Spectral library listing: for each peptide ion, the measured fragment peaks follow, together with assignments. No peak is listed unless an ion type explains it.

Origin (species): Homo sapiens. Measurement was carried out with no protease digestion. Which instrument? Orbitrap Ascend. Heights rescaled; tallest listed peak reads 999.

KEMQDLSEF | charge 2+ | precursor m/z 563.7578
120.081: 999 [immonium F] / 166.087: 356 [y1] / 277.118: 298 [y2-H2O]
632.275: 226 [b5] / 745.359: 168 [b6] / 832.386: 230 [b7]
961.428: 289 [b8]
ID confidence: very high